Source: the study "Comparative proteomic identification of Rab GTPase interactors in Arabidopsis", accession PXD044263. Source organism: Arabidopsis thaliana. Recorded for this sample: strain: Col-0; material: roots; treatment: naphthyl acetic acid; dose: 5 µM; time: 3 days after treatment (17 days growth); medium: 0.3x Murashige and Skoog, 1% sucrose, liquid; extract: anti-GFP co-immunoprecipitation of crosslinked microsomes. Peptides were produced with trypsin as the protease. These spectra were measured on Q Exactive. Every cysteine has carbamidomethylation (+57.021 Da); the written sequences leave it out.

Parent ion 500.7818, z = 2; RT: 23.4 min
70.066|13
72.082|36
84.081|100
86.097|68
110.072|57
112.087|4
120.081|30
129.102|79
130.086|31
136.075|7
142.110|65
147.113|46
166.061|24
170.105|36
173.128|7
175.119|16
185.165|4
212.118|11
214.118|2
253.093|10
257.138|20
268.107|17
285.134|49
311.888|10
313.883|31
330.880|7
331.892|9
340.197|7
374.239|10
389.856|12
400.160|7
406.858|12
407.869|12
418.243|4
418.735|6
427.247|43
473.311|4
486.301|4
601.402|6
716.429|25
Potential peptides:
1) FHDKVNLK	almost certain, 99%
Modifications: none; Elemental formula: C46H73N13O12; Calculated monoisotopic mass: 999.5502 Da; Precursor mass error: -1.1 ppm; Observed mass: 999.549 Da; Stretches of unproven order: N6-L7
What each peak is: [(72.082, "V immonium"), (84.081, "K-NH3 immonium"), (86.097, "L/I immonium"), (110.072, "H immonium"), (120.081, "F immonium"), (129.102, "y1-H2O"), (130.086, "y1-NH3"), (147.113, "y1"), (214.118, "int(VN)"), (253.093, "int(HD)"), (257.138, "a2"), (285.134, "b2"), (374.239, "y3"), (400.160, "b3"), (418.243, "y7-H2O++"), (418.735, "y7-NH3++"), (427.247, "y7++"), (473.311, "y4"), (601.402, "y5"), (716.429, "y6")]